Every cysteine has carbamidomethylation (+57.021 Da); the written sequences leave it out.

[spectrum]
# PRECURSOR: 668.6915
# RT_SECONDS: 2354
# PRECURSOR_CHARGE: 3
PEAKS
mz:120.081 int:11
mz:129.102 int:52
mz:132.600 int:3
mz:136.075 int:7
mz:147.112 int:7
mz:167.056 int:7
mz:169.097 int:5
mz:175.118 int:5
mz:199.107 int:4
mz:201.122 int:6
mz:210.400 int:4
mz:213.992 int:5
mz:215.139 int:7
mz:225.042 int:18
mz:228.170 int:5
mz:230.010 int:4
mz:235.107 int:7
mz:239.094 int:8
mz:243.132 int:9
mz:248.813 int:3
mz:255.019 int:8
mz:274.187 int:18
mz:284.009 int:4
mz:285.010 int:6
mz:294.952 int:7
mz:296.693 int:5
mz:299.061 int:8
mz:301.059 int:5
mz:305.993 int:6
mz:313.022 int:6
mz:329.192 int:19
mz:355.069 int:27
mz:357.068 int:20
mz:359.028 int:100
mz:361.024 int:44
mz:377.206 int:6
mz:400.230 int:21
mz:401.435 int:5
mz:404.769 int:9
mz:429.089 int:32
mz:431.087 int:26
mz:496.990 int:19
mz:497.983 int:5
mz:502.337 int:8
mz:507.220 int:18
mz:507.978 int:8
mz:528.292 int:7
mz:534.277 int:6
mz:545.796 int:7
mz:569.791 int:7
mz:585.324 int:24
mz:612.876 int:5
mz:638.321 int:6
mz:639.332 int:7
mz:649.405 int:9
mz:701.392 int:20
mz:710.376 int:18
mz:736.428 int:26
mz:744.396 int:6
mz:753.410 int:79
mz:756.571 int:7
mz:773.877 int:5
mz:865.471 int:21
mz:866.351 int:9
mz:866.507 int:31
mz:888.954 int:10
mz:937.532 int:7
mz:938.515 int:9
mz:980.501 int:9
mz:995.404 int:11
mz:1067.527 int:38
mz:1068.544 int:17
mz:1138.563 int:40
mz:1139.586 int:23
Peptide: KVLEDPAIASDESFGAVKK (almost certain)
Modified residues: none
Chemical formula: C89H146N22O30
Mass error: -2.4 ppm
Explained intensity: 40%
Bond coverage: 11 of 18
Protein match: NAD kinase (NADK, O95544)
Residues: 141-159
Protein's organism: Homo sapiens
Observed mass: 2003.053 Da
Residues the ladder does not order: K1-V2, L3-D5, P6-A7, G15-K18
Peaks accounted for:
| m/z | ion |
|---|---|
| 120.081 | imm. F |
| 129.102 | y1-H2O |
| 147.112 | y1 |
| 228.170 | b2 |
| 377.206 | b7^2+ |
| 502.337 | y5 |
| 534.277 | y10^2+ |
| 569.791 | y11^2+ |
| 585.324 | b5 |
| 649.405 | y6 |
| 710.376 | y14^2+ |
| 736.428 | y7 |
| 753.410 | b7 |
| 865.471 | y8 |
| 866.507 | b8 |
| 888.954 | y17^2+ |
| 937.532 | b9 |
| 980.501 | y9 |
| 1067.527 | y10 |
| 1138.563 | y11 |
| 1139.586 | b11 |

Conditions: Biological source: Homo sapiens. For digestion, trypsin was used. Fragmentation mode: HCD.